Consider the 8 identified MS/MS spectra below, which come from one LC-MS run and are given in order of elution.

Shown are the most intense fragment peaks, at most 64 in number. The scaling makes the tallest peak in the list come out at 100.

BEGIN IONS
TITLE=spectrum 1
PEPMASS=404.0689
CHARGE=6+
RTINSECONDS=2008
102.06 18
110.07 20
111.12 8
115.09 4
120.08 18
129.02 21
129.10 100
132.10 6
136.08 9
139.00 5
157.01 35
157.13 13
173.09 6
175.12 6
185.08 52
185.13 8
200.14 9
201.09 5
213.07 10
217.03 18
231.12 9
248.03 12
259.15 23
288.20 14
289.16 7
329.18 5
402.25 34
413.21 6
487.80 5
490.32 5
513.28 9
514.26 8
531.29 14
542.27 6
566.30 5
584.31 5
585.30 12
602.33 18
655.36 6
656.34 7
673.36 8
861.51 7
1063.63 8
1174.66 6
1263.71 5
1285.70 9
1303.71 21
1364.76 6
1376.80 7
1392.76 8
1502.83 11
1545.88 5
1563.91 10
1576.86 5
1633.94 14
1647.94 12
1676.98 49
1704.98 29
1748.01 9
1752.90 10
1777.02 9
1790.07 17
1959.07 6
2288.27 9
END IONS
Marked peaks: y1 132.10, y2 288.20, y3 402.25, y4 531.29, y5 602.33, y6 673.36, y13 1563.91, b2 185.13, b14 1633.94, b20 2288.27, y4-18 513.28, y4-17 514.26, y5-18 584.31, y5-17 585.30, y6-18 655.36, y6-17 656.34, y14-17 1647.94, a2 157.13, int AKE 329.18, immonium E 102.06, immonium H 110.07
Leading candidate: LAKEAELTKVREKHLAAENRL
How sure: 90%
Elemental formula: C105H183N33O32
Precursor error: -0.4 ppm
Protein match: Myosin-9 (Myh9, Q8VDD5)

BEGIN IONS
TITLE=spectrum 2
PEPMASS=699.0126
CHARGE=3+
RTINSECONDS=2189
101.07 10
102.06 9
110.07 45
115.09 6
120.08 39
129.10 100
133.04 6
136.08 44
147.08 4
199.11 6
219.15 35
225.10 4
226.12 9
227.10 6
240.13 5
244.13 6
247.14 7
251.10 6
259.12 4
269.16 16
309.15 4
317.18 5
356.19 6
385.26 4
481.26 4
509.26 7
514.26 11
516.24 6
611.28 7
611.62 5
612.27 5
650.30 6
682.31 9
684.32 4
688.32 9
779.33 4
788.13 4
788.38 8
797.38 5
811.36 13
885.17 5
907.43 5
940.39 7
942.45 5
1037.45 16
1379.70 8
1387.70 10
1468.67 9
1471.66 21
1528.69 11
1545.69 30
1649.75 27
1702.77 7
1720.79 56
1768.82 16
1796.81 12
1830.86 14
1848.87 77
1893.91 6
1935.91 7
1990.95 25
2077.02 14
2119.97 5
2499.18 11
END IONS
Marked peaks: y2 269.16, y3 356.19, y5 514.26, y9 942.45, y15 1649.75, y16 1720.79, y17 1848.87, b2 247.14, b13 1468.67, y16-18 1702.77, y17-18 1830.86, a2 219.15, int SH 225.10, immonium E 102.06, immonium H 110.07, immonium F 120.08, immonium Y 136.08
Leading candidate: FVKAGSRYEDSNNLGTSHL
How sure: 90%
Elemental formula: C90H139N27O31
Precursor error: +1.4 ppm
Protein match: Cytochrome b-c1 complex subunit 2, mitochondrial (Uqcrc2, Q9DB77)

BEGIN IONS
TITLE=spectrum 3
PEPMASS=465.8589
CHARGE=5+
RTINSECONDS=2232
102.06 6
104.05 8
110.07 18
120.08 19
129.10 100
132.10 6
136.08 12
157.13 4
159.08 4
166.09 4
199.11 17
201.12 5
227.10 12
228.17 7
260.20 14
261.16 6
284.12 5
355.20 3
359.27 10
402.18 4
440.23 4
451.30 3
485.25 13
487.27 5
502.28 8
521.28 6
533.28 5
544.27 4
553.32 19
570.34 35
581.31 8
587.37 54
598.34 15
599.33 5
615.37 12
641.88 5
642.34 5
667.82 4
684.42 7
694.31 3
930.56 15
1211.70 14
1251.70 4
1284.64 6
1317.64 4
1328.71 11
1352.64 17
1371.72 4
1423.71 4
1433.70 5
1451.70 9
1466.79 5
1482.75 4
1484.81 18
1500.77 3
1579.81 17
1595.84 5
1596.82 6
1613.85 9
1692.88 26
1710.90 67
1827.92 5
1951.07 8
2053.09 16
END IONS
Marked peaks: y1 132.10, y2 260.20, y3 359.27, y12 1328.71, y14 1484.81, y15 1613.85, y16 1710.90, b2(2+) 129.10, b4 502.28, b5 615.37, y14-18 1466.79, y15-18 1595.84, y15-17 1596.82, y16-18 1692.88, b4-17 485.25, b5-17 598.34, a5 587.37, int PE-28 199.11, int PE 227.10, int VK 228.17, int PEG 284.12, int KMNI 487.27, immonium E 102.06, immonium M 104.05, immonium H 110.07
Leading candidate: KKMNIPEGVSSHTLKNSDVKL
How sure: 90%
Elemental formula: C100H173N29O32S
Precursor error: +2.5 ppm
Protein match: BPI fold containing family B, member 9B (Bpifb9b, A2AJD1)

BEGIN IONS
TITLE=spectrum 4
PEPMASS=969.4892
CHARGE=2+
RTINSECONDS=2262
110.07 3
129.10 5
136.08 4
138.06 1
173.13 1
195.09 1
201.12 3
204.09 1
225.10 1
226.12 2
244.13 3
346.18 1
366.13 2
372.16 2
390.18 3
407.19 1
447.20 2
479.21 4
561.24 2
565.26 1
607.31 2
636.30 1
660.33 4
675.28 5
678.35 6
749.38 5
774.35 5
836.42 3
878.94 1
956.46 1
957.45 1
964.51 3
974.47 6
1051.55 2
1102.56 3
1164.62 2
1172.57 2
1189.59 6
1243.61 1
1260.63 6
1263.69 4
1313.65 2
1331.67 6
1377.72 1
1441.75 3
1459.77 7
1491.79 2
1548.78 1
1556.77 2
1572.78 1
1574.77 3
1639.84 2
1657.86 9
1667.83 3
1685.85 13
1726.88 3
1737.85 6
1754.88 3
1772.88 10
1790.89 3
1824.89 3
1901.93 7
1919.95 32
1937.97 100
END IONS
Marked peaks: y3 390.18, y4 447.20, y5 561.24, y6 675.28, y7 774.35, y9 974.47, y10 1102.56, y11 1189.59, y12 1260.63, y13 1331.67, y14 1459.77, y15 1574.77, y16 1737.85, y17 1824.89, b2 201.12, b4 479.21, b5 607.31, b6 678.35, b7 749.38, b8 836.42, b9 964.51, b10 1051.55, b11 1164.62, b12 1263.69, b13 1377.72, b14 1491.79, b15 1548.78, b16 1685.85, b17 1772.88, y3-18 372.16, y9-18 956.46, y9-17 957.45, y11-17 1172.57, y12-17 1243.61, y13-18 1313.65, y14-18 1441.75, y15-18 1556.77, b3-18 346.18, b6-18 660.33, b16-18 1667.83, b17-18 1754.88, a2 173.13, a16 1657.86, precursor 1937.97, int GH 195.09, int HS 225.10, int DK 244.13, int SYD 366.13, int YDK 407.19, immonium H 110.07, immonium Y 136.08
Leading candidate: ISYDKAASKSIVNNGHSF
How sure: 99%
Elemental formula: C85H132N24O28
Precursor error: -0.2 ppm

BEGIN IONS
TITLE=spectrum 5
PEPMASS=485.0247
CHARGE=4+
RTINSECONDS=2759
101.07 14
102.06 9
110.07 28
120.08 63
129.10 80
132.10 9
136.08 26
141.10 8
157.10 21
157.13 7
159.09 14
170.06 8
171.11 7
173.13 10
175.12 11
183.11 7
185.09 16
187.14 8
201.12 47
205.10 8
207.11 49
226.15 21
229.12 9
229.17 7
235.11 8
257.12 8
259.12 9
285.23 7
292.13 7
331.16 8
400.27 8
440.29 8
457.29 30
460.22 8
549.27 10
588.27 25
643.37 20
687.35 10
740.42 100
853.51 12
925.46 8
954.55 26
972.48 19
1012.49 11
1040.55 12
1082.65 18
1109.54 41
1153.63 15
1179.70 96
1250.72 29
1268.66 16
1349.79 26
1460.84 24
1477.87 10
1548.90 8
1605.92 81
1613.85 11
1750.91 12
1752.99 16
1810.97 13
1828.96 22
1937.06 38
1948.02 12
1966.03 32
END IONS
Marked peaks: y1 175.12, y3 400.27, y4 457.29, y5 643.37, y6 740.42, y7 853.51, y8 954.55, y9 1082.65, y10 1179.70, y13 1477.87, y14 1548.90, y15 1605.92, y16 1752.99, b2 185.09, b5 460.22, b6 588.27, b7 687.35, y13-17 1460.84, a2 157.10, precursor 1937.06, int VA 171.11, int FG 205.10, int SF-28 207.11, int PK 226.15, int SF 235.11, int GAQ 257.12, int SFG 292.13, int PKTL 440.29, immonium Q 101.07, immonium F 120.08, immonium W 159.09
Leading candidate: PSFGAQVAPKTLPWGPKR
How sure: 99%
Elemental formula: C91H141N25O22
Precursor error: +0.7 ppm
Protein match: Vigilin (Hdlbp, Q8VDJ3)

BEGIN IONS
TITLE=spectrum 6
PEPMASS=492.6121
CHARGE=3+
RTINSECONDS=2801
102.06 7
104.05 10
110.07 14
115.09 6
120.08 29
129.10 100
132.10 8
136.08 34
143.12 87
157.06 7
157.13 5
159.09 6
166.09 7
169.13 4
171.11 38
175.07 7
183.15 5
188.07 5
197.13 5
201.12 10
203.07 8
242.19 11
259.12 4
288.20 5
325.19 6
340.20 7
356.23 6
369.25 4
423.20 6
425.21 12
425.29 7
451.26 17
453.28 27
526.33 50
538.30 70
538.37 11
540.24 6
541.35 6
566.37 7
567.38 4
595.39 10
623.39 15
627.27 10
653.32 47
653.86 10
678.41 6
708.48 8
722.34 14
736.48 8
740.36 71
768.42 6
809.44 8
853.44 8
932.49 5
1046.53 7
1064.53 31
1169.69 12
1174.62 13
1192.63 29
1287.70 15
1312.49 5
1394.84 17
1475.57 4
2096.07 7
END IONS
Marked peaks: y1 132.10, y2 288.20, y3 451.26, y4 538.30, y5 653.32, y6 740.36, y7 853.44, y10 1064.53, y11 1192.63, b2 171.11, b6 526.33, b7 623.39, b8 736.48, y6-18 722.34, y8-18 932.49, y10-18 1046.53, y11-18 1174.62, y12-18 1287.70, a2 143.12, a7 595.39, a8 708.48, int SD-28 175.07, int LS 201.12, int SD 203.07, int LK 242.19, int GGPL 325.19, int KGGP 340.20, int LKGG 356.23, immonium Y 136.08
Leading candidate: AVLKGGPLSDSYRL
How sure: 99%
Elemental formula: C66H110N18O20
Precursor error: +0.1 ppm

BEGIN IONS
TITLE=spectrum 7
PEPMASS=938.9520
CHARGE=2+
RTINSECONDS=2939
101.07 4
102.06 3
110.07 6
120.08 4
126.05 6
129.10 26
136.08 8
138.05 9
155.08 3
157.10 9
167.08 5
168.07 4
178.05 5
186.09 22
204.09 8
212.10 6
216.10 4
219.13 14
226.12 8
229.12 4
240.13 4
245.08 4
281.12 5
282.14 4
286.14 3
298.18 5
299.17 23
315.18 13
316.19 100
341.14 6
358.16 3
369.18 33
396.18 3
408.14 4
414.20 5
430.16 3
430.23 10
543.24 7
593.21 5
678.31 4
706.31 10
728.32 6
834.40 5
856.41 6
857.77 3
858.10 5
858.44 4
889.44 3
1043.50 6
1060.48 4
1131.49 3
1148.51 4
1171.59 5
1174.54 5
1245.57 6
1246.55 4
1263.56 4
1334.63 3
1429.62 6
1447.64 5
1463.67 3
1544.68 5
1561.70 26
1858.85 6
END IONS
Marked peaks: y2 219.13, y3 316.19, y4 430.23, y10 1043.50, y11 1171.59, b2 186.09, b3 299.17, b4 414.20, b5 543.24, b6 706.31, b7 834.40, b10 1174.54, b11 1245.57, b14 1561.70, y3-18 298.18, b3-17 282.14, b14-17 1544.68, a6 678.31, int NP 212.10, int TN 216.10, int PQ 226.12, int ID 229.12, int DE 245.08, int PQD 341.14, int IDE 358.16, int DEY 408.14, immonium Q 101.07, immonium E 102.06, immonium Y 136.08
Leading candidate: NAIDEYKPQDATTNPSL
How sure: 99%
Elemental formula: C80H125N21O31
Precursor error: +2.3 ppm
Protein match: Transaldolase (Taldo1, Q93092)

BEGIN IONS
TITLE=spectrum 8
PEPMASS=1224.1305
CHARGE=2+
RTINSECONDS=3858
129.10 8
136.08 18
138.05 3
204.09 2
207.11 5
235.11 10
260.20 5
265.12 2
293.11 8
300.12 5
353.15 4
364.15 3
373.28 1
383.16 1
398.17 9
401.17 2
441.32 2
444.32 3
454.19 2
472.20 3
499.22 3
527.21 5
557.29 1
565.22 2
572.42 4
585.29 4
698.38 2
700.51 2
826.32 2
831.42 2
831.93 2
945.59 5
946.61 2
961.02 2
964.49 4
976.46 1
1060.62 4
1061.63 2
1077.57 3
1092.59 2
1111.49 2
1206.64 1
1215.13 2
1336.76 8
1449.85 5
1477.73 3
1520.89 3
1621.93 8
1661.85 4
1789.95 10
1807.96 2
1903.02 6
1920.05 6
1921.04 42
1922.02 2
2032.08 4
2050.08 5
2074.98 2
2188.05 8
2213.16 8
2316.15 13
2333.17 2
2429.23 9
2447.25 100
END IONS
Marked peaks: y2 260.20, y3 373.28, y4 444.32, y5 572.42, y6 700.51, y8 945.59, y9 1060.62, y11 1336.76, y12 1449.85, y13 1520.89, y14 1621.93, y17 1921.04, y17(2+) 961.02, y18 2050.08, y19 2213.16, b2 235.11, b3 398.17, b4 527.21, b7 826.32, b10 1111.49, b18 2074.98, b19 2188.05, b20 2316.15, y10-17 1206.64, y17-18 1903.02, y18-18 2032.08, a2 207.11, a4 499.22, precursor-18(2+) 1215.13, precursor 2447.25, int YE-28 265.12, int YE 293.11, int PSD 300.12, int AYE 364.15, int PSDT 401.17, int KKAL 441.32, int PSDTA 472.20, int PSDTAL 585.29, immonium Y 136.08
Leading candidate: YAYEPSDTALLYDNMKKALKL
How sure: 99%
Elemental formula: C112H175N25O34S
Precursor error: +0.4 ppm
Protein match: Anterior gradient protein 2 homolog (Agr2, O88312)

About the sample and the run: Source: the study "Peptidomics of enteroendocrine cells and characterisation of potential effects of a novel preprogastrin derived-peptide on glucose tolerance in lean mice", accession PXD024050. Material from Mus musculus was analysed. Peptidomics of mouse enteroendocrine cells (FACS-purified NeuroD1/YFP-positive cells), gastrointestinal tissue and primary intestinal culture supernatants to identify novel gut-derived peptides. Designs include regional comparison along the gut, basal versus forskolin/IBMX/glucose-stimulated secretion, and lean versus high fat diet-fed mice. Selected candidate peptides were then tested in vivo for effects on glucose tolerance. The samples were not digested with a protease. The mass spectrometer was Q Exactive.